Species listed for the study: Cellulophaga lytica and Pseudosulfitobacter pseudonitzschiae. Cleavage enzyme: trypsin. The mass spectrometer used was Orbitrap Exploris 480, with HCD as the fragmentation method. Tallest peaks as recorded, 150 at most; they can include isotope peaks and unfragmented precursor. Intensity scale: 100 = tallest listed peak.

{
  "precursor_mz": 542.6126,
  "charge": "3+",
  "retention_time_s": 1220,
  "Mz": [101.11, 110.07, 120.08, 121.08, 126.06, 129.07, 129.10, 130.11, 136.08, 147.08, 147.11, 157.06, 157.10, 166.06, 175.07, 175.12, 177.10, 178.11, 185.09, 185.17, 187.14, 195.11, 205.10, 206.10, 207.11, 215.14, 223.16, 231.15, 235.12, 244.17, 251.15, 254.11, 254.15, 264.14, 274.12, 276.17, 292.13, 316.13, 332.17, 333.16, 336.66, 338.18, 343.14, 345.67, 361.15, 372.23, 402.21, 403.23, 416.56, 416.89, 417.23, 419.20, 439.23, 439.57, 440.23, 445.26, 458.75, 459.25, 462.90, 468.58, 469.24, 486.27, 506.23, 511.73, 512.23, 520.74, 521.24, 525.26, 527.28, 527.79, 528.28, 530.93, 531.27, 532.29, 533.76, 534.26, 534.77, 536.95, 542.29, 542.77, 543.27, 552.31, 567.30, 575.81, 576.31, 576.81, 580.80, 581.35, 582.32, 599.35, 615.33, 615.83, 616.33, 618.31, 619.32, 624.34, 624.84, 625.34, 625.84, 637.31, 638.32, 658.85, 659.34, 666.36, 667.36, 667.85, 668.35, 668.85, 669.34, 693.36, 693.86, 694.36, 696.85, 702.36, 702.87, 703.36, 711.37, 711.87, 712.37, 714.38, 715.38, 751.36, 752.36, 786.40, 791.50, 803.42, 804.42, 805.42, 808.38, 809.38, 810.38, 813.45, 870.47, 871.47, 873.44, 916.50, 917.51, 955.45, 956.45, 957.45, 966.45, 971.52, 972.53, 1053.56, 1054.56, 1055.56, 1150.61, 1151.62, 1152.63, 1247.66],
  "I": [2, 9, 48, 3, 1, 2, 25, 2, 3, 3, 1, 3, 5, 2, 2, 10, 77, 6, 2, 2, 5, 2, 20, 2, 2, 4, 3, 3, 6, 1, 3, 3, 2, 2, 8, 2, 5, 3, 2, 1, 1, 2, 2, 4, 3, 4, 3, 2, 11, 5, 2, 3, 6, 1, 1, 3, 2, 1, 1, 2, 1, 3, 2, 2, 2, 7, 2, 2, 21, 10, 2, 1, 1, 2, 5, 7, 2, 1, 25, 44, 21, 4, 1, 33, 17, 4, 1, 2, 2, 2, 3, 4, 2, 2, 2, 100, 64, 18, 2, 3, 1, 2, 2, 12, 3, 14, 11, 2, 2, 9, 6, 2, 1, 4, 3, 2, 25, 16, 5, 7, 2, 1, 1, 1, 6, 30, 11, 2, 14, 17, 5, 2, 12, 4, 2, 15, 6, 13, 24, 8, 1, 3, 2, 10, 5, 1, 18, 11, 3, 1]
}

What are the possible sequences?
GFSSPPHIHNITYR (prob. 0.99)

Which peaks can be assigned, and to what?
624.34 y_10++, 177.10 a_2, 624.84 y_10++ isotope, 120.08 immonium F, 575.81 y_9++, 803.42 y_6, 711.37 y_12++, 527.28 y_8++, 205.10 b_2, 1150.61 y_9, 625.34 y_10++ 2nd isotope, 576.31 y_9++ isotope, 711.87 y_12++ isotope, 916.50 y_7, 667.85 y_11++, 666.36 y_5, 1151.62 y_9 isotope, 804.42 y_6 isotope, 668.35 y_11++ isotope, 527.79 y_8++ isotope, 1053.56 y_8, 175.12 y_1, 110.07 immonium H, 274.12 b_3-H2O, 178.11 a_2 isotope, 917.51 y_7 isotope, 235.12 internal-PH, 439.23 y_3, 712.37 y_12++ 2nd isotope, 292.13 b_3, 1054.56 y_8 isotope, 157.10 internal-SP-CO, 576.81 y_9++ 2nd isotope, 552.31 y_4, 702.36 y_12-H2O++, 615.83 y_10-H2O++ isotope, 667.36 y_5 isotope, 402.21 y_6++, 121.08 immonium F isotope, 702.87 y_12-H2O++ isotope, 251.15 internal-HI, 223.16 internal-HI-CO, 445.26 internal-PPHI, 361.15 b_4-H2O, 136.08 immonium Y, 147.08 internal-SS-CO, 615.33 y_10-H2O++, 157.06 internal-SS-H2O, 668.85 y_11++ 2nd isotope, 185.09 internal-SP, 805.42 y_6 2nd isotope, 264.14 a_3, 175.07 internal-SS, 332.17 internal-PPH, 658.85 y_11-H2O++, 206.10 b_2 isotope, 458.75 y_7++, 195.11 internal-PP, 338.18 y_2, 582.32 internal-PPHIH, 659.34 y_11-H2O++ isotope, 625.84 y_10++ 3rd isotope, 616.33 y_10-H2O++ 2nd isotope, 567.30 y_9-NH3++, 1247.66 y_10, 459.25 y_7++ isotope, 440.23 y_3 isotope, 1055.56 y_8 2nd isotope
Likely also present: LTGVDINPGAK, charge 2, m/z 542.81; its peaks: 147.11 y_1, 215.14 b_2, 372.23 y_4, 486.27 y_5, 714.38 y_7, 813.45 y_8, 870.47 y_9, 971.52 y_10